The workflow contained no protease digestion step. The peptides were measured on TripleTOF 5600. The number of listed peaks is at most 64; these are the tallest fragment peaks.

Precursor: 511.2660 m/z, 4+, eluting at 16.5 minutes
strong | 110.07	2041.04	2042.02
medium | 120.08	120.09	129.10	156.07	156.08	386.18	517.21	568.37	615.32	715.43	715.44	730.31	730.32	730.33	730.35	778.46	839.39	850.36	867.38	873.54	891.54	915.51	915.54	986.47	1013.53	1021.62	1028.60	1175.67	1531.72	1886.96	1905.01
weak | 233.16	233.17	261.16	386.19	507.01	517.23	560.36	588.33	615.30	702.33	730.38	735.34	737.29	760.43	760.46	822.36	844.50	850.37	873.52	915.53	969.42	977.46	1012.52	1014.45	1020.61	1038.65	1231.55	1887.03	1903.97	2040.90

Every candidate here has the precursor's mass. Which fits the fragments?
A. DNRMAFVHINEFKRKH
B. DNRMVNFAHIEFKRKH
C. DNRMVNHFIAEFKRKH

C, DNRMVNHFIAEFKRKH. Matched fragment ions of the b and y series: 8 for A, 8 for B and 14 for C.

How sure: secure
Peak annotations:
110.07: Imm-H
120.08: Imm-F
156.08: y1
386.18: b3
507.01: p-NH3^4+
517.21: b4
560.36: internal-FKRK
568.37: y4
588.33: y9^2+
702.33: a6
715.44: y5
730.33: b6
839.39: a7
844.50: y6
850.36: b7-NH3
867.38: b7
915.51: y7
986.47: a8
1014.45: b8
1028.60: y8
1175.67: y9
1886.96: b15